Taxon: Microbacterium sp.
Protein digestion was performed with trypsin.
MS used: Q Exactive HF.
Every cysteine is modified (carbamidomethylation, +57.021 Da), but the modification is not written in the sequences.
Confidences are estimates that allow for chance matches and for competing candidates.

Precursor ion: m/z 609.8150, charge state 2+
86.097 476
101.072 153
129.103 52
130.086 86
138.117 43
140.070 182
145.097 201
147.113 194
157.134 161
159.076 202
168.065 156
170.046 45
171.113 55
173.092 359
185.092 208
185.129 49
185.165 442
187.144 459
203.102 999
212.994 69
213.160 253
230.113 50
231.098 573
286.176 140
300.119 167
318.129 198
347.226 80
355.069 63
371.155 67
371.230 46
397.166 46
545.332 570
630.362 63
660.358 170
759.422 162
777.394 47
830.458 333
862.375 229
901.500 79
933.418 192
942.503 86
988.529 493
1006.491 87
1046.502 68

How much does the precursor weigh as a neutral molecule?
Applying (m/z − 1.00728) × 2 yields 1217.615 Da.

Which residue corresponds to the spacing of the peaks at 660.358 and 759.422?
Peak-to-peak difference 99.064; matches valine (V), residue mass 99.068.

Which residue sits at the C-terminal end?
Lysine, K.

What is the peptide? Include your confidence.
TESAAVDPTTVK
Probability correct: 0.99
Also possible: -

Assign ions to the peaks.
147.113 → y1
347.226 → y3
545.332 → y5
660.358 → y6
759.422 → y7
830.458 → y8
901.500 → y9
988.529 → y10
231.098 → b2
318.129 → b3
129.103 → y1-H2O
130.086 → y1-NH3
300.119 → b3-H2O
371.155 → b4-H2O
203.102 → a2
159.076 → internal-SA
171.113 → internal-AV
230.113 → internal-SAA
Probable second peptide in the scan: TALAGEDDEAVK [z=2] - b2 173.092, b3 286.176, y8 862.375, y9 933.418, y10 1046.502